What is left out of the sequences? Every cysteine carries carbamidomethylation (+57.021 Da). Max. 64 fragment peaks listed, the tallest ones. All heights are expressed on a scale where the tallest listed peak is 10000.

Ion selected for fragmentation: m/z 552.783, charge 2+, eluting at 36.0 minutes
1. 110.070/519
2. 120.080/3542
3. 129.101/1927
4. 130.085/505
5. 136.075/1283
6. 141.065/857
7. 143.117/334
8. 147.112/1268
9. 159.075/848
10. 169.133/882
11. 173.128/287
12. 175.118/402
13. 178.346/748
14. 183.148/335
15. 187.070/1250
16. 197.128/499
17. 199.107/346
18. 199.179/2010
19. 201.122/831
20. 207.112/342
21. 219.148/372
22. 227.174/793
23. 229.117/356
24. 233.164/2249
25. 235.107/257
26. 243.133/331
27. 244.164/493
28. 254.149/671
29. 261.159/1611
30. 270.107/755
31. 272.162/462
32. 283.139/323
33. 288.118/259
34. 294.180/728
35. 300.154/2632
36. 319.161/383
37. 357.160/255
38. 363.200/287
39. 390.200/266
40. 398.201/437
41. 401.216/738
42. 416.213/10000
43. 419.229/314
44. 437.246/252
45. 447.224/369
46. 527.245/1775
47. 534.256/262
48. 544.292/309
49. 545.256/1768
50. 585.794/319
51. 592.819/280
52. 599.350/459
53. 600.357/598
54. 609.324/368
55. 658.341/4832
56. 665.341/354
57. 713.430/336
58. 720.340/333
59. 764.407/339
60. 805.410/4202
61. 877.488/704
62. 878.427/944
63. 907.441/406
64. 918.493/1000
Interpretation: ADLFLEPGDK - almost certain, 99%
Mods: none
Elemental formula: C50H77N11O17
Backbone bonds with an ion: 7 of 9
Peak annotations: imm F 120.080; y1-H2O 129.101; y1-NH3 130.085; y1 147.112; a2 159.075; b2 187.070; internal DL-CO 201.122; internal DL 229.117; internal LF-CO 233.164; internal LE 243.133; internal LF 261.159; internal PGD 270.107; a3 272.162; b3 300.154; y3 319.161; internal FLE 390.200; y4-H2O 398.201; y4 416.213; a4 419.229; b4 447.224; y5-H2O 527.245; y5 545.256; y6 658.341; y7 805.410; y8 918.493

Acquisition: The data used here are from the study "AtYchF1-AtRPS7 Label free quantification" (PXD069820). The sample originates from Arabidopsis thaliana. The sample: material: whole seedlings; time: 11 days old. The proteins had been digested by trypsin. For these measurements the instrument was Orbitrap Fusion Lumos and fragmentation was done by HCD.